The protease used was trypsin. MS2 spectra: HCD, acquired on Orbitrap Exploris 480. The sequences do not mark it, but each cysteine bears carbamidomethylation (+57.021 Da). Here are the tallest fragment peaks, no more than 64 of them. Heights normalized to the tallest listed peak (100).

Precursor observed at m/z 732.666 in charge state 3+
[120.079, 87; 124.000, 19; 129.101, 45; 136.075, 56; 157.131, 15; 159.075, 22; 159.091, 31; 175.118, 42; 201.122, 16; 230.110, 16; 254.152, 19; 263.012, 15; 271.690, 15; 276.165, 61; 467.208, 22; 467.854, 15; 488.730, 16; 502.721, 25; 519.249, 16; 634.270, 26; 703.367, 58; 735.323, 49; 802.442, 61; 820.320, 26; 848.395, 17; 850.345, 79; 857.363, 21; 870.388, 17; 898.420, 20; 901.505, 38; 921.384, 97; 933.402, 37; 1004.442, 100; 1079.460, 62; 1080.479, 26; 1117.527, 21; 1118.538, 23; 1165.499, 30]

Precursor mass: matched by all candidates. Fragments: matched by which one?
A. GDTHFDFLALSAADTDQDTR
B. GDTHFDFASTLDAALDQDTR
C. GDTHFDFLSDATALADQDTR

Candidate A. b and y ions matched in the spectrum: 14 for A, 7 for B and 7 for C.

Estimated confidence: very strong, 99%
Fragment assignments: 120.079 (imm. F), 159.075 (internal SA), 175.118 (y_1), 201.122 (internal LS), 230.110 (internal SAA), 276.165 (y_2), 467.208 (b_8++), 502.721 (b_9++), 519.249 (y_4), 634.270 (y_5), 735.323 (y_6), 820.320 (b_7), 850.345 (y_7), 921.384 (y_8), 933.402 (b_8), 1004.442 (b_9), 1079.460 (y_10), 1117.527 (b_10), 1118.538 (b_10 isotope)